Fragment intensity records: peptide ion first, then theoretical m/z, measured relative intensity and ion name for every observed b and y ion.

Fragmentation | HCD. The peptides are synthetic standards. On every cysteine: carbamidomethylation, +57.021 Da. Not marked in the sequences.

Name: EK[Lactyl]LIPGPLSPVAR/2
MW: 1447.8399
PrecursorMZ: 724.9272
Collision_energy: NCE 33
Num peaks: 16
175.119 4 y1+
330.166 25 b2+
370.227 2 y7++
398.737 1 y8++
442.277 3 y4+
443.250 30 b3+
447.264 4 y9++
503.806 1 y10++
529.309 2 y5+
556.334 1 b4+
602.353 1 b11++
739.446 2 y7+
796.468 5 y8+
893.520 100 y9+
1006.604 8 y10+
1119.688 7 y11+

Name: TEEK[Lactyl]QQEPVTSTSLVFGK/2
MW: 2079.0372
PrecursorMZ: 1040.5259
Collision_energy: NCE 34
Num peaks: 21
147.113 24 y1+
204.134 27 y2+
231.098 18 b2+
351.203 49 y3+
360.140 14 b3+
450.271 23 y4+
560.256 24 b4+
563.355 8 y5+
568.322 4 y11++
650.387 11 y6+
688.315 13 b5+
751.435 12 y7+
816.373 10 b6+
838.467 18 y8+
939.515 28 y9+
945.416 14 b7+
1038.583 3 y10+
1135.636 100 y11+
1264.678 19 y12+
1392.737 13 y13+
1520.796 7 y14+

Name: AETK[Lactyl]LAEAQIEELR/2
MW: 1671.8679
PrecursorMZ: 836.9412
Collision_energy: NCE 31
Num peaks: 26
175.119 22 y1+
201.087 23 b2+
288.203 23 y2+
302.135 8 b3+
417.246 10 y3+
494.259 1 y8++
502.251 16 b4+
546.288 18 y4+
615.335 7 b5+
659.372 12 y5+
686.372 3 b6+
686.378 3 y11++
736.901 1 y12++
787.431 20 y6+
801.423 1 y13++
815.415 2 b7+
858.468 42 y7+
886.452 2 b8+
987.511 47 y8+
1014.510 2 b9+
1058.548 100 y9+
1127.594 1 b10+
1171.632 51 y10+
1256.637 1 b11+
1371.748 5 y11+
1472.796 8 y12+

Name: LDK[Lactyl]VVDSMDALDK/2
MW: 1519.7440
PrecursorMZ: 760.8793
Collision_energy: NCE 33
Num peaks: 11
147.113 73 y1+
229.118 84 b2+
375.224 10 y3+
429.234 100 b3+
446.261 23 y4+
561.288 12 y5+
779.360 28 y7+
894.387 54 y8+
993.456 82 y9+
1092.524 54 y10+
1259.619 11 b11+

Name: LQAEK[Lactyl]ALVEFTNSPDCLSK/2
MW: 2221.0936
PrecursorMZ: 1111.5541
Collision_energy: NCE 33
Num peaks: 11
147.113 32 y1+
234.145 17 y2+
242.150 100 b2+
313.187 64 b3+
347.229 12 y3+
442.230 20 b4+
642.346 18 b5+
713.383 40 b6+
826.467 24 b7+
1021.462 16 y9+
1509.725 18 y13+

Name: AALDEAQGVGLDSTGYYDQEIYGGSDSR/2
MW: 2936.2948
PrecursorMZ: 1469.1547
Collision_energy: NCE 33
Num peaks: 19
175.119 19 y1+
262.151 100 y2+
371.193 22 b4+
377.178 12 y3+
464.210 10 y4+
500.235 12 b5+
521.231 23 y5+
578.253 91 y6+
699.331 10 b7+
741.316 56 y7+
756.352 11 b8+
854.400 42 y8+
855.421 15 b9+
983.443 21 y9+
1111.501 28 y10+
1226.528 11 y11+
1389.592 28 y12+
1609.677 17 y14+
1797.756 17 y16+

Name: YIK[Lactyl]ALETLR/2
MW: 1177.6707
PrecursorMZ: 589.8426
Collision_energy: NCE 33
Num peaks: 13
175.119 11 y1+
277.155 6 b2+
288.203 3 y2+
389.251 9 y3+
451.769 8 y7++
477.271 10 b3+
508.311 3 y8++
518.293 12 y4+
548.308 2 b4+
631.377 28 y5+
702.414 68 y6+
902.531 100 y7+
1015.615 7 y8+

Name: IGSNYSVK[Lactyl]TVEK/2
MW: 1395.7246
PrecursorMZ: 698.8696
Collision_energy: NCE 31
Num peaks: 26
147.113 20 y1+
171.113 43 b2+
258.145 28 b3+
276.155 15 y2+
372.188 9 b4+
375.224 14 y3+
388.232 2 y6++
431.748 2 y7++
461.237 1 b8++
476.271 32 y4+
511.761 1 b9++
513.279 3 y8++
535.251 7 b5+
561.295 2 b10++
622.283 1 b6+
676.388 45 y5+
721.352 2 b7+
775.456 34 y6+
862.488 100 y7+
921.468 1 b8+
1022.515 1 b9+
1025.551 30 y8+
1121.584 1 b10+
1139.594 12 y9+
1226.626 10 y10+
1283.648 34 y11+

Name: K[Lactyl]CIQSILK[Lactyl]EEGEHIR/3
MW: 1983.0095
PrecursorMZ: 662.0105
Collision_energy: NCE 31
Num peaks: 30
175.119 75 y1+
213.135 6 y3++
288.203 22 y2+
306.167 8 y5++
361.154 5 b2+
370.688 12 y6++
425.262 24 y3+
474.238 1 b3+
535.267 29 y8++
554.305 9 y4+
591.809 17 y9++
602.297 3 b4+
611.326 54 y5+
622.831 5 b9++
648.351 10 y10++
687.353 1 b10++
689.329 2 b5+
691.867 16 y11++
740.369 56 y6+
755.897 10 y12++
802.413 1 b6+
812.439 16 y13++
848.914 2 b13++
869.411 100 y7+
1069.527 57 y8+
1182.611 36 y9+
1295.695 4 y10+
1382.727 11 y11+
1430.720 1 b11+
1510.786 1 y12+

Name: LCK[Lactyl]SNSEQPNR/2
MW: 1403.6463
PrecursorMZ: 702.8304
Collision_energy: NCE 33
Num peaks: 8
175.119 18 y1+
386.215 56 y3+
514.273 24 y4+
643.316 11 y5+
730.348 20 y6+
844.391 27 y7+
931.423 100 y8+
1131.539 78 y9+

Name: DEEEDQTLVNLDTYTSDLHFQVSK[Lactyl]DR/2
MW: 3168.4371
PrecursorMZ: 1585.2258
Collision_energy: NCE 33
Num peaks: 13
175.119 82 y1+
245.077 44 b2+
374.119 65 b3+
503.162 41 b4+
577.294 78 y4+
676.362 40 y5+
804.421 64 y6+
847.295 67 b7+
951.489 85 y7+
1088.548 58 y8+
1201.632 100 y9+
1403.691 37 y11+
1768.850 38 y14+